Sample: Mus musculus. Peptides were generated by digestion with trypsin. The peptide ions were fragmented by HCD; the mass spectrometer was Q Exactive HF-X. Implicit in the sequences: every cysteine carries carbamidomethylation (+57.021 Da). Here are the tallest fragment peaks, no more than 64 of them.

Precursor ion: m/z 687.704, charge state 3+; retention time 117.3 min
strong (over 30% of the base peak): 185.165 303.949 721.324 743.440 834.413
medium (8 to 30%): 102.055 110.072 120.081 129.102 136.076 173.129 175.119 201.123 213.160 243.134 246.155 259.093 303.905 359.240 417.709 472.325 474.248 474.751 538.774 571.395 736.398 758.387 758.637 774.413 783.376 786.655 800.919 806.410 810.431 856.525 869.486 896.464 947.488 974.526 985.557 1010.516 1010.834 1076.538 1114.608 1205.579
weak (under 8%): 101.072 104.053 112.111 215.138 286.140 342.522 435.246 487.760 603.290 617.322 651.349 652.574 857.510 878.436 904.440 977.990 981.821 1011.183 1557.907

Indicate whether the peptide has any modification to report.
The answer is no.

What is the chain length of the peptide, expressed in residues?
The peptide has 18 residues.

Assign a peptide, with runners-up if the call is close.
1. RQESGYLIEEIGDVLLAR | 99%

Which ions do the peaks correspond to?
175.119 (y1) | 246.155 (y2) | 359.240 (y3) | 472.325 (y4) | 571.395 (y5) | 743.440 (y7) | 856.525 (y8) | 985.557 (y9) | 1114.608 (y10) | 721.324 (b6) | 834.413 (b7) | 417.709 (b7 2+) | 947.488 (b8) | 474.248 (b8 2+) | 1076.538 (b9) | 538.774 (b9 2+) | 1205.579 (b10) | 603.290 (b10 2+) | 806.410 (a7) | 185.165 (int VL-CO) | 213.160 (int VL) | 215.138 (int IE-CO) | 243.134 (int IE) | 259.093 (int EE) | 286.140 (int IGD) | 101.072 (imm. Q) | 102.055 (imm. E) | 136.076 (imm. Y) | 474.751 (b8 2+ isotope)

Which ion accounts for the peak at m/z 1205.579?
For m/z 1205.579, the assignment is b10: the first 10 residues (RQESGYLIEE), charge 1+.

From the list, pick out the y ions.
y1, y2, y3, y4, y5, y7, y8, y9 and y10.